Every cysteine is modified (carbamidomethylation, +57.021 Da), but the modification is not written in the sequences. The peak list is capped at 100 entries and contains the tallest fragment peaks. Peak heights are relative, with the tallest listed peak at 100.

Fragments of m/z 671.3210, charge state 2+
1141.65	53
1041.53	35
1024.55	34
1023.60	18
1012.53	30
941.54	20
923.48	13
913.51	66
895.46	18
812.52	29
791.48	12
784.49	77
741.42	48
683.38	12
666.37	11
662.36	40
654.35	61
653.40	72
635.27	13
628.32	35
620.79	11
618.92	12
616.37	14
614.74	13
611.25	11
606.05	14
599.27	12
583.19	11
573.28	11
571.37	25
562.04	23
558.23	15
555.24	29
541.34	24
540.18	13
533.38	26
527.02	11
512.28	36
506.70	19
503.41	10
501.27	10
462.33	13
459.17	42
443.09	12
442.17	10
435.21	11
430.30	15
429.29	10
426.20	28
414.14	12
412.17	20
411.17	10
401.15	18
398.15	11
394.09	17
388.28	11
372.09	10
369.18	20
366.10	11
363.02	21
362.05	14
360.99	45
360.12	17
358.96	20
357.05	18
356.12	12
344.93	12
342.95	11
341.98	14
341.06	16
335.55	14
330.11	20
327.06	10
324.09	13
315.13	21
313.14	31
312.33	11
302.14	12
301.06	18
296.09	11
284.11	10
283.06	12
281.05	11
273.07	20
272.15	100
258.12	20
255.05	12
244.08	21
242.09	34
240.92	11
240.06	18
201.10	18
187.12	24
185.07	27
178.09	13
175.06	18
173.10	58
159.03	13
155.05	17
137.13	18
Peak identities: y1 = 155.05, y2 = 242.09, b4-H2O = 283.06, y3-NH3 = 296.09, b4 = 301.06, y3 = 313.14, a5 = 401.15, b5-H2O = 411.17, b5-NH3 = 412.17, y4 = 426.20, b6-H2O = 540.18, y5 = 555.24, b6 = 558.23, precursor-H2O^2 = 662.36, y6 = 683.38, y7 = 784.49, y8-H2O = 895.46, y8 = 913.51, y9 = 1041.53
Top candidate: GGGEQETQELASK(+8.01) (99%)
Modifications: a heavy SILAC label on K13 | Molecular formula: C47[13C]6H88N14[15N]2O24 | Monoisotopic mass: 1340.6299 Da | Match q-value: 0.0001 | Species: Homo sapiens | Observed mass: 1340.627 Da | Residues the ladder does not order: G1-E4

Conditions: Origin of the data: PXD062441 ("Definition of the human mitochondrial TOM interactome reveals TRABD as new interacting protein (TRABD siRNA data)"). Taxonomy: Homo sapiens. Sample conditions: strain: HEK293 Flp-In T-REx; material: whole cell lysate; medium: SILAC DMEM high glucose with 10% dialyzed FBS; time: 72 h after siRNA transfection; silac mix: TRABD siRNA versus non-targeting siRNA. Digestion protease: trypsin. These are HCD spectra acquired on Orbitrap Ascend. Fragment tolerance: 0.5 m/z.